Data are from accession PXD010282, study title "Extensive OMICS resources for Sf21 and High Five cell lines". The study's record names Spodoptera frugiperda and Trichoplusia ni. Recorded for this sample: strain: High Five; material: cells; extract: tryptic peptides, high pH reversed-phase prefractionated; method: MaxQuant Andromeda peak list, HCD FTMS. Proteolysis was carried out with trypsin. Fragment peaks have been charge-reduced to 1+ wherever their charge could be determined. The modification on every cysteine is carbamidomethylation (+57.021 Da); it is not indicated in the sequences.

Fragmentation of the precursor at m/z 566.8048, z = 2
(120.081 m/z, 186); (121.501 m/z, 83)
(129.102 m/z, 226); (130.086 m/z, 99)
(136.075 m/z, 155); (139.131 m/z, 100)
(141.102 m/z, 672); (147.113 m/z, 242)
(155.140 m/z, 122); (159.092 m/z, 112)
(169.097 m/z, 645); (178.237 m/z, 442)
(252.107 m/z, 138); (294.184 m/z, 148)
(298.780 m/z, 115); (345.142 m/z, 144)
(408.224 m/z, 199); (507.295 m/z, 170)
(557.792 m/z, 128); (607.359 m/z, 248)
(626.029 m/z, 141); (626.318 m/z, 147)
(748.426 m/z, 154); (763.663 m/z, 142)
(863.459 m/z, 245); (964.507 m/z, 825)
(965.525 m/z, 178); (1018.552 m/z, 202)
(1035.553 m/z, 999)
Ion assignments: y1 +K (147.113), y2 +F (294.184), y3 +N (408.224), y4 +V (507.295), y6 +QL (748.426), y7 +D (863.459), y8 +T (964.507), y9 +A (1035.553), b2 +PA (169.097), b6 (626.318), y1-H2O (129.102), y1-NH3 (130.086), a2 (141.102), prec-H2O^2 (557.792), TDQ internal (345.142), imm F (120.081)
Candidate: PATDQLVNFK 0.99
Modifications: none; Precursor error: +2.3 ppm; Backbone bonds with an ion: 8 of 9; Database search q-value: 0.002; Observed mass: 1131.595 Da